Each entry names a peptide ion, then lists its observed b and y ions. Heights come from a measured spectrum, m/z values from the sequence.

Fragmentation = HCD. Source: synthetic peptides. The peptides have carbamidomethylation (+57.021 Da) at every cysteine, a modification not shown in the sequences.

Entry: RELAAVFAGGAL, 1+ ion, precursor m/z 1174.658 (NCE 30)
286.1510 <100> b2
388.2191 <16> y5
399.2350 <42> b3
470.2722 <63> b4
535.2875 <33> y6
541.3093 <57> b5
640.3777 <69> b6
787.4461 <81> b7
858.4832 <53> b8
915.5047 <41> b9
972.5261 <48> b10
1043.5632 <85> b11

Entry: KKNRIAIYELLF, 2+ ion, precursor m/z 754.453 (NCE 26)
166.0863 <3> y1
257.1972 <1> b2
279.1703 <8> y2
392.2544 <1> y3
412.7769 <1> b7^2
494.3085 <2> b8^2
521.2970 <1> y4
527.3412 <1> b4
558.8298 <18> b9^2
615.3719 <75> b10^2
640.4253 <1> b5
671.9139 <100> b11^2
684.3603 <1> y5
690.4059 <1> y11^2
711.4624 <2> b6
824.5465 <6> b7
987.6098 <3> b8
1116.6523 <4> b9
1229.7365 <5> b10
1251.7096 <1> y10
1342.8206 <1> b11

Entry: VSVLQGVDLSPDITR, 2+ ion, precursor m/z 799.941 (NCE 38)
175.1190 <68> y1
187.1077 <45> b2
276.1666 <11> y2
286.1761 <24> b3
389.2507 <44> y3
601.3304 <35> y5
688.3624 <38> y6
801.4465 <79> y7
916.4734 <71> y8
1015.5419 <16> y9
1072.5634 <100> y10
1200.6219 <24> y11
1313.7059 <13> y12